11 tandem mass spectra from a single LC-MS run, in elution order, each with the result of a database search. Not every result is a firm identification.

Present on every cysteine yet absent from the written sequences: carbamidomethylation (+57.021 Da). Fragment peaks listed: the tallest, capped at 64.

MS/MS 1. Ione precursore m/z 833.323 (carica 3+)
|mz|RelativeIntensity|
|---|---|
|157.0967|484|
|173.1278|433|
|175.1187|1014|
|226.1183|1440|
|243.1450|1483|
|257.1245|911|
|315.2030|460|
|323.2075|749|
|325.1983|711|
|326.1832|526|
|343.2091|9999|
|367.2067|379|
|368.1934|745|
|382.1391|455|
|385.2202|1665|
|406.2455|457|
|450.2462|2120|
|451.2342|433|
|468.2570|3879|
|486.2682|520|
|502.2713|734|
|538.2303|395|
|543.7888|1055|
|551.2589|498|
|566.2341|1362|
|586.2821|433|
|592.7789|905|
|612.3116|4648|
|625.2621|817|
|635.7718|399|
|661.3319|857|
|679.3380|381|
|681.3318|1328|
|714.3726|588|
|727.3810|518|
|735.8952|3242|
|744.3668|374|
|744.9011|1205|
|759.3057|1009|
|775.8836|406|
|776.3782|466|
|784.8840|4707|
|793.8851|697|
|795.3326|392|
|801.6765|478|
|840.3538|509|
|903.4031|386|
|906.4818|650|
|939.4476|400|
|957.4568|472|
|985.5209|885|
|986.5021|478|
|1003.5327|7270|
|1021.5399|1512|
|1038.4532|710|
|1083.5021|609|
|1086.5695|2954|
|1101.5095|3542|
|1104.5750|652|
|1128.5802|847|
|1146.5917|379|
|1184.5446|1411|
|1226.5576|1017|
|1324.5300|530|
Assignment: S[+79.9663]PTSDHVNGHCTSPTSQSCSSGK, 0.40; or SPTSDHVNGHCTS[+79.9663]PTSQSCSSGK, 0.05
Localization is not certain.
Interpreted peaks under the best match:
- y6, 625.2621
- y10, 1038.4532
- y8, 840.3538
- y5, 538.2303

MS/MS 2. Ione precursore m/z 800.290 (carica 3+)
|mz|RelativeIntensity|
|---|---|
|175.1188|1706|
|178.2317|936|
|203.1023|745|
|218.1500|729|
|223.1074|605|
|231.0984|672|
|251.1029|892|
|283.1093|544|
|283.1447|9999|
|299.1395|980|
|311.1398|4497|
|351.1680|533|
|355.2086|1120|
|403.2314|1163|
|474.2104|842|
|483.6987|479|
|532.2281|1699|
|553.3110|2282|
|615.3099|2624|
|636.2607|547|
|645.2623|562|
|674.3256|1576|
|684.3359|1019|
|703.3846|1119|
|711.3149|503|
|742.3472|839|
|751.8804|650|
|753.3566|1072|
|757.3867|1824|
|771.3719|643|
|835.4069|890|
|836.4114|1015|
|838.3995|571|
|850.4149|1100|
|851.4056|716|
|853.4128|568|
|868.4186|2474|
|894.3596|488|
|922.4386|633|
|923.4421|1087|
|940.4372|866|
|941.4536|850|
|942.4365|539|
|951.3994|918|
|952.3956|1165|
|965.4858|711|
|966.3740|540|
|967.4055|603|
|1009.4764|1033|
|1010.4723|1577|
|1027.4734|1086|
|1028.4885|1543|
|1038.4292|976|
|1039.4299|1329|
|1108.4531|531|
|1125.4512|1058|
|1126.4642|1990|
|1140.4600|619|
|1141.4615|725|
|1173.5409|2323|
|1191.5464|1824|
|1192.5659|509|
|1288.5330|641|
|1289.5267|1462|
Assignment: TEARS[+79.9663]S[+79.9663]DEENGPPSS[+79.9663]PDLDR, 0.70; or T[+79.9663]EARSS[+79.9663]DEENGPPSS[+79.9663]PDLDR, 0.05; or T[+79.9663]EARS[+79.9663]SDEENGPPSS[+79.9663]PDLDR, 0.05
Localization is not certain.
Interpreted peaks under the best match:
- y5, 615.3099
- y8-H3PO4, 868.4186
- y1, 175.1188
- y9^2, 532.2281
- y3, 403.2314
- y6-H3PO4, 684.3359
- a2, 203.1023
- y9-H3PO4, 965.4858
- b2, 231.0984
- y7-H3PO4, 771.3719
- y8, 966.3740
- y8^2, 483.6987

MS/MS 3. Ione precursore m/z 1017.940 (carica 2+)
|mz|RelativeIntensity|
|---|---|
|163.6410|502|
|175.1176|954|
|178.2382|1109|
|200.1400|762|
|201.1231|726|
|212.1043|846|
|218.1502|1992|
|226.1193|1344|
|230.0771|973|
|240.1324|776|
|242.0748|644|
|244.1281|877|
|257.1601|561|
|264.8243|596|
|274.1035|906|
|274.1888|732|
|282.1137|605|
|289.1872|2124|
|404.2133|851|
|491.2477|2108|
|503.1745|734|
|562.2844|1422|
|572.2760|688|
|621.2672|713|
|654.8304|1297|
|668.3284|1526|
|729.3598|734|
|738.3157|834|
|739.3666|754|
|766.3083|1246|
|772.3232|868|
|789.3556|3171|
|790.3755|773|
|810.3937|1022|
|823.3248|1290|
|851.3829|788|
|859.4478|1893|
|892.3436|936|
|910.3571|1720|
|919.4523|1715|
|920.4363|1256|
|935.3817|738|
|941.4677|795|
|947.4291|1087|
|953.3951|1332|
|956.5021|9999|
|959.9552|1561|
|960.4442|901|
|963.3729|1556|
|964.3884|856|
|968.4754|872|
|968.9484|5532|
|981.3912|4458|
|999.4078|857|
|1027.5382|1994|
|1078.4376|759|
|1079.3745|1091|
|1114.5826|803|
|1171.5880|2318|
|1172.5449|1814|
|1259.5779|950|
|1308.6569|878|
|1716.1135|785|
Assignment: ISEDS[+79.9663]N[+0.9840]HGSAPPSLASDAAK, 0.90
Interpreted peaks:
- y10, 956.5021
- precursor-H3PO4^2, 968.9484
- b10-H3PO4, 981.3912
- y13, 1171.5880
- y3, 289.1872
- y5, 491.2477
- y11, 1027.5382
- y2, 218.1502
- y9, 859.4478
- b9-H3PO4, 910.3571
- y6, 562.2844
- y14^2, 654.8304
- b8-H3PO4, 823.3248
- b7-H3PO4, 766.3083
- b10, 1079.3745
- ASD internal, 274.1035
- y14, 1308.6569
- y4, 404.2133
- y12, 1114.5826
- y2-H2O, 200.1400
- b11-H3PO4, 1078.4376
- b2, 201.1231

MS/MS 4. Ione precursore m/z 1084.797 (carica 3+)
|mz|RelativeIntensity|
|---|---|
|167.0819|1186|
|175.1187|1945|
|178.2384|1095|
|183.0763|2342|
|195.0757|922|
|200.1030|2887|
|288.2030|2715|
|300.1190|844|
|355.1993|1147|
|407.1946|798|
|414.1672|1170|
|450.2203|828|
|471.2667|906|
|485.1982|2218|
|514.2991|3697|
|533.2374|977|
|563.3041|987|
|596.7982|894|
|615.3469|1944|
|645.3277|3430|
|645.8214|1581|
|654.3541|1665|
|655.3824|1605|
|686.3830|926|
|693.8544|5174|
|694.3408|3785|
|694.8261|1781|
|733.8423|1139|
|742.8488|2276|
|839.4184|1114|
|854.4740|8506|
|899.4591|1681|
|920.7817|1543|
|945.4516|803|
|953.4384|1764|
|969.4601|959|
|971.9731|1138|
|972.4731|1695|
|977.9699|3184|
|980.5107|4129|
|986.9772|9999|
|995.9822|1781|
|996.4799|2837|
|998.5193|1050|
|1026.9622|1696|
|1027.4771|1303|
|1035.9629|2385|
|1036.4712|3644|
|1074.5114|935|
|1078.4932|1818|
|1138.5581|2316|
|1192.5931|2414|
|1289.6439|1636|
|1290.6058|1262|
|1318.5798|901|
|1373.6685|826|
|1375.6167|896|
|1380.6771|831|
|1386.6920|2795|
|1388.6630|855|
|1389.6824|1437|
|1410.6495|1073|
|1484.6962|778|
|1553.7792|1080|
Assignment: AQPSDNAPEKGNKS[+79.9663]PS[+79.9663]PPPDGS[+79.9663]PAATPEIR, 0.50; or AQPS[+79.9663]DNAPEKGNKS[+79.9663]PSPPPDGS[+79.9663]PAATPEIR, 0.10; or AQPS[+79.9663]DNAPEKGNKSPS[+79.9663]PPPDGS[+79.9663]PAATPEIR, 0.05
Localization is not certain.
Interpreted peaks under the best match:
- y8, 854.4740
- y14-H3PO4^2, 693.8544
- y10-H3PO4, 980.5107
- y4, 514.2991
- y13-H3PO4^2, 645.3277
- b2, 200.1030
- y14-H3PO4, 1386.6920
- y2, 288.2030
- y12-H3PO4, 1192.5931
- b2-NH3, 183.0763
- y14^2, 742.8488
- PSDNA internal, 485.1982
- y1, 175.1187
- y5, 615.3469
- y10, 1078.4932
- PEKGNK internal, 654.3541
- y13-H3PO4, 1289.6439
- PEK internal, 355.1993
- y14-H2O^2, 733.8423
- y6, 686.3830
- y12-H3PO4^2, 596.7982
- PSD internal, 300.1190
- PPPD internal, 407.1946

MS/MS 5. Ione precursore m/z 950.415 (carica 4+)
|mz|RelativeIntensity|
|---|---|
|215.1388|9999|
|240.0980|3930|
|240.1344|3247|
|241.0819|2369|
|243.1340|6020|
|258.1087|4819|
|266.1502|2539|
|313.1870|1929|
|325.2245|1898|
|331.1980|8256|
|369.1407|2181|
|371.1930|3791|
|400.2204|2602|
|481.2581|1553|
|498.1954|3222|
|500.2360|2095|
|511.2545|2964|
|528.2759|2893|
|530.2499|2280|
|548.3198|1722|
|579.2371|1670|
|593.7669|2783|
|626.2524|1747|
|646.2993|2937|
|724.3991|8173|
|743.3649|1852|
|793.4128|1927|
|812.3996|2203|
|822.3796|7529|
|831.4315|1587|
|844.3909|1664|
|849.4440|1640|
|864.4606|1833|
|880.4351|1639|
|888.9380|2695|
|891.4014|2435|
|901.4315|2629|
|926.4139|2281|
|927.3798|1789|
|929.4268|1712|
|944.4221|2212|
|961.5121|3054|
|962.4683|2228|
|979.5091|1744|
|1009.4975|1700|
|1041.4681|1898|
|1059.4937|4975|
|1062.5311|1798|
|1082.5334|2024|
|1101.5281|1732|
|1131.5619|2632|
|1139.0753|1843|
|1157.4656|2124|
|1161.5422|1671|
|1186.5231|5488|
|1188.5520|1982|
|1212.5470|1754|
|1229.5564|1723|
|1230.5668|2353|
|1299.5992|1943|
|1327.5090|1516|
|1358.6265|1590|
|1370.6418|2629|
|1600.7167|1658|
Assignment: LEQEQEGEKDIATEKPGS[+79.9663]PVKST[+79.9663]PAS[+79.9663]PVQS[+79.9663]PSK, 0.40; or LEQEQEGEKDIATEKPGS[+79.9663]PVKS[+79.9663]TPAS[+79.9663]PVQS[+79.9663]PSK, 0.20; or LEQEQEGEKDIATEKPGSPVKS[+79.9663]T[+79.9663]PAS[+79.9663]PVQS[+79.9663]PSK, 0.05
Localization is not certain.
Interpreted peaks under the best match:
- a2, 215.1388
- y3, 331.1980
- y7-H3PO4, 724.3991
- y7, 822.3796
- b2, 243.1340
- b10, 1186.5231
- y10-H3PO4, 1059.4937
- EQ internal, 258.1087
- EQ-H2O internal, 240.0980
- b3, 371.1930
- y4, 498.1954
- PGS[+79.9663]PVK internal, 646.2993
- y5-H3PO4, 528.2759
- b10^2, 593.7669
- b12, 1370.6418
- y4-H3PO4, 400.2204
- y8-H3PO4, 891.4014
- y10-H3PO4^2, 530.2499
- y10, 1157.4656
- b4, 500.2360
- b11, 1299.5992
- y3-H2O, 313.1870
- PVK internal, 325.2245
- y5, 626.2524
- y10^2, 579.2371
- b14, 1600.7167

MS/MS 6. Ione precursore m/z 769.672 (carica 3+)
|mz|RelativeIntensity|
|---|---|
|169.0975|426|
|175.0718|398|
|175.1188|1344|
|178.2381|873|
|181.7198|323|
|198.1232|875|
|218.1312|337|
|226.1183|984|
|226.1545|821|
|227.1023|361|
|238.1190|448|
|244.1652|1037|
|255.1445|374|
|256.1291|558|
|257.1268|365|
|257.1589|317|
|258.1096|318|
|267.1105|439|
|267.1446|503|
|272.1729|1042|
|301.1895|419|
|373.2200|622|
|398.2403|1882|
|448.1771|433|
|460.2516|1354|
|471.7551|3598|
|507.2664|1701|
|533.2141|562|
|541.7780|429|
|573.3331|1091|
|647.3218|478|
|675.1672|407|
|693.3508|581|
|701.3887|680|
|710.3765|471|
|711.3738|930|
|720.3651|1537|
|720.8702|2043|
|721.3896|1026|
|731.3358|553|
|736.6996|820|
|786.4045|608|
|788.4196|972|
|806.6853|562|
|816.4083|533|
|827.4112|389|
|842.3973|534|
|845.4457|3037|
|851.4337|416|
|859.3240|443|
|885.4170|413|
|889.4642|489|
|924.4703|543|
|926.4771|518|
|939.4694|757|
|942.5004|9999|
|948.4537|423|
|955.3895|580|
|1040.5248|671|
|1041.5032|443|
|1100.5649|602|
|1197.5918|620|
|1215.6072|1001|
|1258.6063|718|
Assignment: S[+79.9663]KS[+79.9663]PASTSSVN[+0.9840]GTPGSQLSTPR, 0.85
Interpreted peaks:
- y9, 942.5004
- y9^2, 471.7551
- y8, 845.4457
- y4, 460.2516
- y1, 175.1188
- y5, 573.3331
- y2, 272.1729
- y12, 1215.6072
- y7, 788.4196
- b2-H3PO4, 198.1232
- y6, 701.3887
- y3, 373.2200
- y12-H2O, 1197.5918
- y11, 1100.5649
- b5-H3PO4, 533.2141
- PAS internal, 256.1291
- PAS-H2O internal, 238.1190
- b17-NH3^2, 859.3240
- b5-H3PO4^2, 267.1105
- b9-H3PO4^2, 448.1771
- y11-H2O^2, 541.7780
- PA internal, 169.0975
- SS internal, 175.0718
- y2-NH3, 255.1445

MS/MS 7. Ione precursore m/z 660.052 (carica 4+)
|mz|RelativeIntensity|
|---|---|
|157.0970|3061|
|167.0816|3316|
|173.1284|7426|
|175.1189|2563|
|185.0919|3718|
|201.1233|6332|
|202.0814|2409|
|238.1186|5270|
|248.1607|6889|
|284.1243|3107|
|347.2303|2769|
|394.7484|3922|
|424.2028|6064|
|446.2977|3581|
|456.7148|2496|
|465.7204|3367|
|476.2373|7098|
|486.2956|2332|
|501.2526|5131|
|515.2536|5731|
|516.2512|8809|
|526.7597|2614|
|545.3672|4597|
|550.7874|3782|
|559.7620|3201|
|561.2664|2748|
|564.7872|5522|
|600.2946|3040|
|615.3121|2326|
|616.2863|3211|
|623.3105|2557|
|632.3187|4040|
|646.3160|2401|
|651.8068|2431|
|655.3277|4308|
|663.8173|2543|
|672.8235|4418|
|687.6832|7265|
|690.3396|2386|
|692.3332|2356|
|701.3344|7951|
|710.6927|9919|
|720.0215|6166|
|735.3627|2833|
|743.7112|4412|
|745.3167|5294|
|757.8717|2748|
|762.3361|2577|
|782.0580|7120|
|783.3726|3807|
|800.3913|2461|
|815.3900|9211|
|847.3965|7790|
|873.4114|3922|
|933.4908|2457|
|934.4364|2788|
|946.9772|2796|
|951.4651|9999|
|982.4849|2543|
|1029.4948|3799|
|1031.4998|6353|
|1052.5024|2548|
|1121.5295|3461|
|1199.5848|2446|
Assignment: NSSPRS[+79.9663]PTNSSEIFTPAHEENVR with an M+1 precursor, 0.30; or NSS[+79.9663]PRSPTNSSEIFTPAHEENVR with an M+1 precursor, 0.20; or NSSPRSPTNS[+79.9663]SEIFTPAHEENVR with an M+1 precursor, 0.15; or NSSPRSPTNSS[+79.9663]EIFTPAHEENVR with an M+1 precursor, 0.10
Localization is not certain.
Interpreted peaks under the best match:
- y8, 951.4651
- y8^2, 476.2373
- y6, 783.3726
- y10^2, 600.2946
- y8-NH3, 934.4364
- y9^2, 526.7597
- y1, 175.1189
- y9, 1052.5024
- y10, 1199.5848
- b2, 202.0814
- y5, 646.3160

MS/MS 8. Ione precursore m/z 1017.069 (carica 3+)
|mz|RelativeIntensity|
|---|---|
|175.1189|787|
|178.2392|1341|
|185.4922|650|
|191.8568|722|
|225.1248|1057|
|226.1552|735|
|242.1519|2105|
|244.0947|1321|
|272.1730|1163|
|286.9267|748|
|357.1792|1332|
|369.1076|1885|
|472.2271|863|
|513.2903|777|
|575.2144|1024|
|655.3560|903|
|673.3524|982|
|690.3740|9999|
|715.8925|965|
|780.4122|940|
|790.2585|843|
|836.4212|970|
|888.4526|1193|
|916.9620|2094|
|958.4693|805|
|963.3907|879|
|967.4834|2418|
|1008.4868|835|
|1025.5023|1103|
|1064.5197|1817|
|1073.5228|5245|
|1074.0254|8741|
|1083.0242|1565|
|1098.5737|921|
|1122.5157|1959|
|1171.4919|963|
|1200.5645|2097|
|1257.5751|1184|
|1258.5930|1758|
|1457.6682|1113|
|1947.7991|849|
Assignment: LQDS[+79.9663]S[+79.9663]DPDTGSEEEVSSRLS[+79.9663]PPHSPR, 0.65; or LQDS[+79.9663]S[+79.9663]DPDTGSEEEVSS[+79.9663]RLSPPHSPR, 0.10; or LQDS[+79.9663]S[+79.9663]DPDTGSEEEVS[+79.9663]SRLSPPHSPR, 0.10
Localization is not certain.
Interpreted peaks under the best match:
- y6, 690.3740
- y20-H3PO4^2 isotope, 1074.0254
- y20-H3PO4^2, 1073.5228
- y18-H3PO4^2, 967.4834
- b2, 242.1519
- y17-H3PO4^2, 916.9620
- y20^2, 1122.5157
- b3, 357.1792
- QD internal, 244.0947
- y16-H3PO4^2, 888.4526
- y2, 272.1730
- b2-NH3, 225.1248
- y6-NH3, 673.3524
- y13-H3PO4^2, 715.8925
- y14-H3PO4^2, 780.4122
- y1, 175.1189

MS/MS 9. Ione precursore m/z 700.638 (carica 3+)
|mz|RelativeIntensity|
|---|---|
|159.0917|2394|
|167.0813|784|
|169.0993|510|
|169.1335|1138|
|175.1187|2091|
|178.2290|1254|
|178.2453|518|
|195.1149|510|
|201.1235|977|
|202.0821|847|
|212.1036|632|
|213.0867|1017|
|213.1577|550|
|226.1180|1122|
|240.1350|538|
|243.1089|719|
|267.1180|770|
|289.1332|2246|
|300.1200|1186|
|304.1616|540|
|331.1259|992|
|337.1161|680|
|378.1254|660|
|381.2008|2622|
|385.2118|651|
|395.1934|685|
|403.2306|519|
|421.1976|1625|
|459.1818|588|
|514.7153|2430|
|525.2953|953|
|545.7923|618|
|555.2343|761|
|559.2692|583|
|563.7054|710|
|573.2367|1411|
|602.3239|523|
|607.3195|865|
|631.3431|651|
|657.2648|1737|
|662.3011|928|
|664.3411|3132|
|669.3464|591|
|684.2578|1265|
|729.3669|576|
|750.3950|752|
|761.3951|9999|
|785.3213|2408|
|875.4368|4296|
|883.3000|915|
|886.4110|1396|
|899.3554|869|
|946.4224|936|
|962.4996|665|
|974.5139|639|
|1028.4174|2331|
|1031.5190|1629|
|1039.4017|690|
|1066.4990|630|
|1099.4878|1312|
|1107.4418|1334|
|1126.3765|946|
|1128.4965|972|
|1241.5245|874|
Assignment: S[+79.9663]GSRN[+0.9840]GDQWGVNPGGFVER, 0.90
Interpreted peaks:
- y7, 761.3951
- y8, 875.4368
- y6, 664.3411
- y7^2, 381.2008
- b10-H3PO4^2, 514.7153
- b8-H3PO4, 785.3213
- imm W, 159.0917
- b10-H3PO4, 1028.4174
- y1, 175.1187
- b7-H3PO4, 657.2648
- y10, 1031.5190
- y16-NH3^2, 886.4110
- b8, 883.3000
- b12-H3PO4, 1241.5245
- y5, 607.3195
- b5-H3PO4^2, 243.1089
- b10^2, 563.7054
- b7^2, 378.1254
- y9, 974.5139
- NP internal, 212.1036
- y2, 304.1616
- y3, 403.2306

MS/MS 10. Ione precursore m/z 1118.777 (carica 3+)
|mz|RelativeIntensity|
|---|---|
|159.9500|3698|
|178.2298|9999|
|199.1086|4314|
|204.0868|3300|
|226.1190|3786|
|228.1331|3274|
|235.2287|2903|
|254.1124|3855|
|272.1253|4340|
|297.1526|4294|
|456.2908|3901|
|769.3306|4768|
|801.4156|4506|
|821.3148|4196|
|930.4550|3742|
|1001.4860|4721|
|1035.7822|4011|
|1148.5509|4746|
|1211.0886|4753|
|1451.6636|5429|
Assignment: no confident match

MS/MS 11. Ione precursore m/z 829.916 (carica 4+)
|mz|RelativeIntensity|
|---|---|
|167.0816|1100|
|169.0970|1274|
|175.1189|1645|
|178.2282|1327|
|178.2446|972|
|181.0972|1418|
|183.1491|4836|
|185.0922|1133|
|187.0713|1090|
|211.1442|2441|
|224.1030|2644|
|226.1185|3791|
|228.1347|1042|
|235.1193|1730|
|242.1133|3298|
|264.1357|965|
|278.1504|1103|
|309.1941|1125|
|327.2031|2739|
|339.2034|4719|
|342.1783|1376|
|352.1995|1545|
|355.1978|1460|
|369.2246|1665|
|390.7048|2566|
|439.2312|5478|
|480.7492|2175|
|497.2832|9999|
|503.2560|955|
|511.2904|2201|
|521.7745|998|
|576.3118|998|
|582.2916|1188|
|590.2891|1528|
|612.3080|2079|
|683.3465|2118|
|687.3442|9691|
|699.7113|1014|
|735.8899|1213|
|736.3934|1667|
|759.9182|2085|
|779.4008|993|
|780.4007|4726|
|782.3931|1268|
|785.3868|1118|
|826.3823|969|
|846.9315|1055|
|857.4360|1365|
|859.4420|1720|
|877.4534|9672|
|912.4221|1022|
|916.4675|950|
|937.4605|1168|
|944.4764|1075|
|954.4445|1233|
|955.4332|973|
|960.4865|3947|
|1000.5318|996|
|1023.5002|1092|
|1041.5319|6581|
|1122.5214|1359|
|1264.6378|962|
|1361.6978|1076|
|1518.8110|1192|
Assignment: LNNLS[+79.9663]PASHLASSSPPPGLPSGLPSGLPSGSPSR with an M+1 precursor, 0.65; or LNNLSPASHLASSS[+79.9663]PPPGLPSGLPSGLPSGSPSR with an M+1 precursor, 0.10; or LNNLSPAS[+79.9663]HLASSSPPPGLPSGLPSGLPSGSPSR with an M+1 precursor, 0.05
Localization is not certain.
Interpreted peaks under the best match:
- y7, 687.3442
- y11, 1041.5319
- b8-H3PO4 isotope, 780.4007
- PSG internal, 242.1133
- PSG-H2O internal, 224.1030
- y1, 175.1189
- y6, 590.2891
- GLPS internal, 355.1978
- b3, 342.1783
- y9, 857.4360
- b14-H3PO4, 1361.6978
- y10, 944.4764
- b2, 228.1347
- b8-H3PO4, 779.4008
- y5, 503.2560
- b9-H3PO4, 916.4675

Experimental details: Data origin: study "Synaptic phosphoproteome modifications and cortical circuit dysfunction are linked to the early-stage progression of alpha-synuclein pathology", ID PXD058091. Sample origin: Mus musculus. Sample conditions: strain: C57; material: sensorimotor cortex homogenate; treatment: monomeric alpha-synuclein (control); time: 3 months post-injection; extract: phosphopeptide enrichment (PolyMAC). Digestion was done with trypsin. Mass spectrometer Orbitrap Fusion Lumos, fragmentation HCD.